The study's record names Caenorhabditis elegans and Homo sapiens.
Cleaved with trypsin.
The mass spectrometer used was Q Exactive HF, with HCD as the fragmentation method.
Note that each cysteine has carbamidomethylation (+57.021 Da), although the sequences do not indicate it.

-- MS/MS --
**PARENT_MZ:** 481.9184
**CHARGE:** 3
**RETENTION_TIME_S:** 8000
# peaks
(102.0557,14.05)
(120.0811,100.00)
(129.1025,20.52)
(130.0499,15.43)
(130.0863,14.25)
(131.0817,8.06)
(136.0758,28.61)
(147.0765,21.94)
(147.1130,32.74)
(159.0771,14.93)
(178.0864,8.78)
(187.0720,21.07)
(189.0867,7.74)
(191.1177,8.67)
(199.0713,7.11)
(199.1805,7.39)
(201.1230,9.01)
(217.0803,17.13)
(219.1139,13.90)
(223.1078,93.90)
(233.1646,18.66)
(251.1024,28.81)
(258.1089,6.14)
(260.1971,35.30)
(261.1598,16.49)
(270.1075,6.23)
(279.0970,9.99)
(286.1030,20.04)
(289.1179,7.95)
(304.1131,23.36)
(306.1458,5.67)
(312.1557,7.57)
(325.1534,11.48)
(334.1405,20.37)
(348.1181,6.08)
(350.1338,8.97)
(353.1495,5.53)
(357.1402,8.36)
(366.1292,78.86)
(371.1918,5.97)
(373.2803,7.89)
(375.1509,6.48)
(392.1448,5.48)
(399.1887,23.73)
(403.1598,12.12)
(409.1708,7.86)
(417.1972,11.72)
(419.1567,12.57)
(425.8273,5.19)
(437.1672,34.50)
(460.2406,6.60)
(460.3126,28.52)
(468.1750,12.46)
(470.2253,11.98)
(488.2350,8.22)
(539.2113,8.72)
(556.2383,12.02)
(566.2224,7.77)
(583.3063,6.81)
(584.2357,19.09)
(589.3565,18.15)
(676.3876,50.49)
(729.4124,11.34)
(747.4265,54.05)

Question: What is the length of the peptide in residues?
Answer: 13 residues long.

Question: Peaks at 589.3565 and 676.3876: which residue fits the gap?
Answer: Delta = 87.0311; match: serine (S) (residue mass 87.0320).

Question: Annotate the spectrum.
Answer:
147.11	y_1 +K
260.20	y_2 +I
373.28	y_3 +L
460.31	y_4 +S
589.36	y_5 +E
676.39	y_6 +S
747.43	y_7 +A
251.10	b_2 +SY
366.13	b_3 +D
437.17	b_4 +A
584.24	b_5 +F
129.10	y_1-H2O
130.09	y_1-NH3
729.41	y_7-H2O
348.12	b_3-H2O
419.16	b_4-H2O
566.22	b_5-H2O
223.11	a_2
409.17	a_4
556.24	a_5
131.08	AS-CO internal
159.08	AS internal
187.07	DA internal
189.09	SE-CO internal
191.12	AF-CO internal
199.07	SE-H2O internal
201.12	SL internal
217.08	SE internal
219.11	AF internal
233.16	FI-CO internal
261.16	FI internal
279.10	YD internal
286.10	SES-H2O internal
304.11	SES internal
334.14	DAF internal
350.13	YDA internal
375.15	ASES internal
417.20	SESL internal
102.06	immonium E
120.08	immonium F
136.08	immonium Y

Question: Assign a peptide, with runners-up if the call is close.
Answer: SYDAFIASESLIK (confidence 0.99)

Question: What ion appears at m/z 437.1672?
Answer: The peak at m/z 437.1672 is assigned to b_4, which represents the first 4 residues (SYDA), charge 1+.

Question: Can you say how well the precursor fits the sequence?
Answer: A theoretical m/z of 481.9170 puts the error at +2.8 ppm.

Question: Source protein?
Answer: Large ribosomal subunit protein uL1 (rpl-10a, Q9N4I4, Caenorhabditis elegans), residues 105 to 117; the same sequence is also encoded elsewhere (other genes: 2).

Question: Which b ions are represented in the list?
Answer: b2, b3, b4 and b5.